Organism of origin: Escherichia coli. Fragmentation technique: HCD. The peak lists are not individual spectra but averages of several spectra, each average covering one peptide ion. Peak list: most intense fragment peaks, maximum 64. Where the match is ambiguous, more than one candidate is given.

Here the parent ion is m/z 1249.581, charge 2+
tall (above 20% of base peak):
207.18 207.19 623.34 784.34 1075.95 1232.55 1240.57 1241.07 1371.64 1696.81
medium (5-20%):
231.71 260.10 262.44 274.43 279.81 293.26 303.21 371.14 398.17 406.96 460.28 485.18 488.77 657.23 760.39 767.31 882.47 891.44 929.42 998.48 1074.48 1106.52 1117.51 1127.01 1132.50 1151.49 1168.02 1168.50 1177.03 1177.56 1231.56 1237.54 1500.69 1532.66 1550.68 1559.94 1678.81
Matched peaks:
460.28 y4
623.34 y5
760.39 y6
891.44 y7
1106.52 y9
1177.56 y10
1371.64 y12
1500.69 y13
1696.81 y15
260.10 b2
998.48 b9
1678.81 y15-H2O
1177.03 y21-NH3++
371.14 b3-NH3
485.18 b4-H2O
657.23 b6-NH3
784.34 b7-H2O
929.42 b17-H2O++
1075.95 b19-NH3++
1132.50 b20-NH3++
1168.02 b21-NH3++
1240.57 p-H2O++
1241.07 p-NH3++
1168.50 b21-NH3++ isotope
Putative peptide: QMQDNGKPVEGHASQMHYELAK
Certainty: very likely, 90%
Modified residues: none; Molecular formula: C105H164N32O35S2; Bonds covered: 10 of 21; Source protein: Lipopolysaccharide export system protein LptA (lptA, P0ADV1); Protein positions: 97-118; Order not fixed by the main ion series: Q1-M2, Q3-K7, P8-V9, G11-H12, S14-Q15, E19-K22